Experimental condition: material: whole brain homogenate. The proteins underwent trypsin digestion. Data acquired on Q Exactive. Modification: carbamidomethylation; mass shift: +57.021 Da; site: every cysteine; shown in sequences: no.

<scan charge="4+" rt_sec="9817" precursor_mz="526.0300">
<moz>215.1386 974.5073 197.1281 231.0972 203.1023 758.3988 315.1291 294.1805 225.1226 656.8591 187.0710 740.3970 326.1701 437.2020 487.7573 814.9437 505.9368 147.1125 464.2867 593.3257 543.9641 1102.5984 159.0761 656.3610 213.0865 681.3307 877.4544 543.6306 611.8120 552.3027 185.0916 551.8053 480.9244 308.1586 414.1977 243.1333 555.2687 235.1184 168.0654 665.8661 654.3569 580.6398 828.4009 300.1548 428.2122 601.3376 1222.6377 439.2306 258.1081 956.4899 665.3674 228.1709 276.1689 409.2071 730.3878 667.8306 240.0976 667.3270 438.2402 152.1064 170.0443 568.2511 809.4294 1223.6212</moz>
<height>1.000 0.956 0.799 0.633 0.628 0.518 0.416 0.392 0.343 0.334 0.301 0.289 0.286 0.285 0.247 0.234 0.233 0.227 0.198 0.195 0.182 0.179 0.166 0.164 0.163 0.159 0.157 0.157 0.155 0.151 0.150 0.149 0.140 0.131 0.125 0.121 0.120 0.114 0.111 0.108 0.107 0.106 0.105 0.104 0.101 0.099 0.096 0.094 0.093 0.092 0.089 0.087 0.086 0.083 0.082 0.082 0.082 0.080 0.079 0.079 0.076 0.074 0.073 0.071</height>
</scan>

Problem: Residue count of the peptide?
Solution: 18 amino acid residues.

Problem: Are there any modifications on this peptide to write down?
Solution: No, there is none to report.

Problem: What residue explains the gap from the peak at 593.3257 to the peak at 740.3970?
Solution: That is a gap of 147.0713, so it matches phenylalanine (F) (residue mass 147.0684).

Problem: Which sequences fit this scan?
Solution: ELTELGEQVKPHFEGIFK, 0.99

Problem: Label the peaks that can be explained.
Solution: 147.11 = y1, 294.18 = y2, 464.29 = y4, 593.33 = y5, 740.40 = y6, 877.45 = y7, 439.23 = y7^2, 974.51 = y8, 487.76 = y8^2, 1102.60 = y9, 551.81 = y9^2, 601.34 = y10^2, 665.37 = y11^2, 758.40 = y13^2, 505.94 = y13^3, 814.94 = y14^2, 543.63 = y14^3, 243.13 = b2, 276.17 = y2-H2O, 956.49 = y8-H2O, 656.36 = y11-H2O^2, 656.86 = y11-NH3^2, 225.12 = b2-H2O, 326.17 = b3-H2O, 215.14 = a2, 159.08 = int GE-CO, 187.07 = int GE, 203.10 = int TE-CO, 213.09 = int TE-H2O, 228.17 = int VK, 231.10 = int TE, 235.12 = int PH, 240.10 = int EQ-H2O, 258.11 = int EQ, 300.15 = int ELG, 315.13 = int GEQ, 414.20 = int GEQV, 428.21 = int LGEQ, 568.25 = int PHFEG, 681.33 = int PHFEGI, 543.96 = y14^3 isotope, 552.30 = y9^2 isotope, 665.87 = y11^2 isotope

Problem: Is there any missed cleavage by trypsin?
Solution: The peptide contains none.

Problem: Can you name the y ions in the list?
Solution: y1, y2, y4, y5, y6, y7, y8, y9, y10, y11, y13 and y14.

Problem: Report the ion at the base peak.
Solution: That's a2 at m/z 215.1386, in other words the first 2 residues (EL), charge 1+, minus CO.